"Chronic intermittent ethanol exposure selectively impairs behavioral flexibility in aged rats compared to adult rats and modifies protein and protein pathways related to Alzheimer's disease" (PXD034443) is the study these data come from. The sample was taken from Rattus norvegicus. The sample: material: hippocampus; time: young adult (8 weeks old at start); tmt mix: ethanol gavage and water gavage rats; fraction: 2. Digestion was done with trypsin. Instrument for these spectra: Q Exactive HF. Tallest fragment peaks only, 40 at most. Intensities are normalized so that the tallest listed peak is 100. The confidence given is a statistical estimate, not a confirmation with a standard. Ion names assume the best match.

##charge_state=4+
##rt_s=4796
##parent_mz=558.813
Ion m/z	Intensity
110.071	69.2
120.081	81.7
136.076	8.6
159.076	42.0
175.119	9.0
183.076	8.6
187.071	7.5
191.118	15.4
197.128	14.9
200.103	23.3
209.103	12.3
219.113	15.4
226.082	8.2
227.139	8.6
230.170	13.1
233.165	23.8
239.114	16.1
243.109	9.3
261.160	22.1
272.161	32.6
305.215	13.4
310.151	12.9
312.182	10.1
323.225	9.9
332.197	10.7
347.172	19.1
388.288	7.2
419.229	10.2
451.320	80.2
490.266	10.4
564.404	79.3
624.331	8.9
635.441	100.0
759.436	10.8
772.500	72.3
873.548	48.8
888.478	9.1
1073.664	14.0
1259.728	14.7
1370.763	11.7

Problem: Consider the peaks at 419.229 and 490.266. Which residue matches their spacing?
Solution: The interval measures 71.037 and matches alanine (A), residue mass 71.037.

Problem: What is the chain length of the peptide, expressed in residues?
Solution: Number of residues: 18.

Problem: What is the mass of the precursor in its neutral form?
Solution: 2231.223 Da, which is the difference m/z − 1.00728 multiplied by 4.

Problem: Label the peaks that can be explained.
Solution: y1 = 451.320, y2 = 564.404, y3 = 635.441, y4 = 772.500, y5 = 873.548, y7 = 1073.664, y9 = 1259.728, b2 = 159.076, b3 = 272.161, b4 = 419.229, b5 = 490.266, y10-NH3 = 1370.763, int GE = 187.071, int FA-CO = 191.118, int AQ = 200.103, int HA = 209.103, int FA = 219.113, int LF-CO = 233.165, int TH = 239.114, int NQ = 243.109, int LF = 261.160, int THA = 310.151, int ALF = 332.197, int FAQ = 347.172, immonium H = 110.071, immonium F = 120.081, cleaved tag = 305.215

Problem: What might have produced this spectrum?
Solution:
  SALFAQINQGESITHALK(+304.21) | near certain

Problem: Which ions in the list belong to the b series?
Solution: b2, b3, b4 and b5.

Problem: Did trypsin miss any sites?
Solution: No site was missed.